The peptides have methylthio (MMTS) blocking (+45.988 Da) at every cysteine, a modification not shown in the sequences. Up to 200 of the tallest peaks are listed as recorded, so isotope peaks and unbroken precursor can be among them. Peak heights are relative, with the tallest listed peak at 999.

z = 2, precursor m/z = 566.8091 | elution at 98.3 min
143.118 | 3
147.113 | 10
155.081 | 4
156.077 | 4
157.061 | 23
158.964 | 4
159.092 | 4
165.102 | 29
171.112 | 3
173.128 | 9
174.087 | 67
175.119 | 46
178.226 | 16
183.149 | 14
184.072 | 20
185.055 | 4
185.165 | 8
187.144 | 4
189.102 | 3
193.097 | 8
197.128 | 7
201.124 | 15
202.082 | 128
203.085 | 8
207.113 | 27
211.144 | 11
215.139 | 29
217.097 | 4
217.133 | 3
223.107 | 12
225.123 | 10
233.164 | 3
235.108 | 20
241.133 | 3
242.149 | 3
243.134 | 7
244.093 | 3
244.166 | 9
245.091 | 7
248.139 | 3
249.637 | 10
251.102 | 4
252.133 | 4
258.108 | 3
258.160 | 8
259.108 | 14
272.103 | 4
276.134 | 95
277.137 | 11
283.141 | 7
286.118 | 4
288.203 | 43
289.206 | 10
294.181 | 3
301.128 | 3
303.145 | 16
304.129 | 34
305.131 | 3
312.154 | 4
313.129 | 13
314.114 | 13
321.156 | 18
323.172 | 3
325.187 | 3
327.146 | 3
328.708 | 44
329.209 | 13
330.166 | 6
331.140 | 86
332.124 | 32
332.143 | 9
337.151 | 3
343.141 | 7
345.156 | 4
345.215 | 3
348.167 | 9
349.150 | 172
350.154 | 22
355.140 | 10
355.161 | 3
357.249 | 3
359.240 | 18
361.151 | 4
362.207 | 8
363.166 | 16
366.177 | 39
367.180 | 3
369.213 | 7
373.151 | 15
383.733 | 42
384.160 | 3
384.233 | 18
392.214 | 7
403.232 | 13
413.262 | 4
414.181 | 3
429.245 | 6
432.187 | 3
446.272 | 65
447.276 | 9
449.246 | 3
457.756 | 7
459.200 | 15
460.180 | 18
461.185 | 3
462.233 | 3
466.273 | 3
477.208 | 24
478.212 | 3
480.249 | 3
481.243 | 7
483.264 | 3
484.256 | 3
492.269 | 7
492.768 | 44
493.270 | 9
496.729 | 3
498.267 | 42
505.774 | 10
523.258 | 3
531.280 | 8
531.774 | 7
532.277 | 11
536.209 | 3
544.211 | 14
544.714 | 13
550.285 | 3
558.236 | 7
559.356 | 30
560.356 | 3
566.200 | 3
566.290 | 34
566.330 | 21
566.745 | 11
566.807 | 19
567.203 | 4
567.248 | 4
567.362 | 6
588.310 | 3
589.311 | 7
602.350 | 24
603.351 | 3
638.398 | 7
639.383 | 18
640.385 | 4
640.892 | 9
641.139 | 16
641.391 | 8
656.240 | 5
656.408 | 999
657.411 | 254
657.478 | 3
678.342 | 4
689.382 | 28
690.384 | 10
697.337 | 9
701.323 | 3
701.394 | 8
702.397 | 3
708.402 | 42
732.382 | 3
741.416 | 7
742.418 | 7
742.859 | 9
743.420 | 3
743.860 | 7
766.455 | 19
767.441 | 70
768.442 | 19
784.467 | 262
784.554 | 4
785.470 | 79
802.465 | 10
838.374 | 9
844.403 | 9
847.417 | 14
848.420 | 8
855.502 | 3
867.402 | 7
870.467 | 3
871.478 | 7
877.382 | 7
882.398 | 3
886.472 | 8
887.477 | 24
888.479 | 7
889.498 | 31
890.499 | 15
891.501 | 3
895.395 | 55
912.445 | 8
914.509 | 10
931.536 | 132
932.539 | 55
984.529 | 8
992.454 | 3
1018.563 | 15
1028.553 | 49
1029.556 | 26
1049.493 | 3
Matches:
  NSFQPISALR (99%)
Modifications: none; Chemical formula: C50H81N15O15; Mass error: -0.0 ppm; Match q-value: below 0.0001; Source protein: RNA-binding protein 10 (Rbm10, Q99KG3); Protein positions: 671-680; Protein's organism: Mus musculus
Fragment annotation: y6 (656.408); y7 (784.467); y6 isotope (657.411); b3 (349.150); y8 (931.536); b2 (202.082); internal FQ (276.134); b3-H2O (331.140); y7 isotope (785.470); y7-NH3 (767.441); a2 (174.087); y4 (446.272); y8 isotope (932.539); y1 (175.119); y6++ (328.708); y2 (288.203); y7-H2O++ (383.733); b3-NH3 (332.124); y5 (559.356); internal SF-CO (207.113); b4 (477.208); b3 isotope (350.154); internal SF (235.108); b2-H2O (184.072); y7-H2O (766.455); y7-NH3 isotope (768.442); p++ (566.807); y7-H2O++ isotope (384.233); b4-NH3 (460.180); y3 (359.240); a3 (321.156); y6-NH3 (639.383); internal SFQ (363.166); y9 (1018.563); b4-H2O (459.200); internal IS (201.124); internal PI-CO (183.149); y6++ isotope (329.209); internal FQ isotope (277.137); internal PI (211.144); y8-NH3 (914.509); y2 isotope (289.206); b3-H2O isotope (332.143); internal IS-CO (173.128); y4 isotope (447.276); b2 isotope (203.085); y6-H2O (638.398); internal PISA (369.213); y8-NH3++ (457.756); y4-NH3 (429.245); b2-NH3 (185.055); y6-NH3 isotope (640.385); internal SFQ-H2O (345.156); internal SF-H2O (217.097); b4 isotope (478.212); y5 isotope (560.356); internal FQ-CO (248.139); y8++ (466.273); b4-NH3 isotope (461.185)

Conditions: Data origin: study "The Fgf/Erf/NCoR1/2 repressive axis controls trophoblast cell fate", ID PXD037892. The biological source of the sample is Mus musculus. Enzymatic digestion was performed using trypsin. Fragmentation: HCD.